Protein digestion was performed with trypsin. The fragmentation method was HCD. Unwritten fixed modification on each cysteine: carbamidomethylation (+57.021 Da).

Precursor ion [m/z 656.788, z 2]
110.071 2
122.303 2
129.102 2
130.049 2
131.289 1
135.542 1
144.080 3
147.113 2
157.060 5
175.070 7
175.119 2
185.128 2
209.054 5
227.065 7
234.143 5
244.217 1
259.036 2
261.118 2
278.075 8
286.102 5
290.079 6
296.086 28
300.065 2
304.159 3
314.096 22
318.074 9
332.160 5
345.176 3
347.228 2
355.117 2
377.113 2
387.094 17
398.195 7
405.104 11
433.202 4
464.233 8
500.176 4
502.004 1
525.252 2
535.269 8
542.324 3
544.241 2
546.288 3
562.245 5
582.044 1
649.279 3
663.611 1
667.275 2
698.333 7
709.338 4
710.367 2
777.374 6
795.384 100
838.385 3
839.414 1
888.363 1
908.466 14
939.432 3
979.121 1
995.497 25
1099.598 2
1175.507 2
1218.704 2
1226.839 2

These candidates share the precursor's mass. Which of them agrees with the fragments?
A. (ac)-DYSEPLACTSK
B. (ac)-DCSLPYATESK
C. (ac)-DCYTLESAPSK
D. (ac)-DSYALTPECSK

Final answer: B, (ac)-DCSLPYATESK.

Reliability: 0.99
Interpreted peaks:
795.384,y7
995.497,y9
387.094,b3-H2O
908.466,y8
405.104,b3
318.074,b2
535.269,y5
464.233,y4
398.195,y7 2+
698.333,y6
290.079,a2
777.374,y7-H2O
562.245,int. PYATE
332.160,int. PYA
234.143,y2
500.176,b4-H2O
649.279,int. PYATES
345.176,y3-H2O
147.113,y1
130.049,a1
377.113,a3
300.065,b2-H2O
129.102,y1-H2O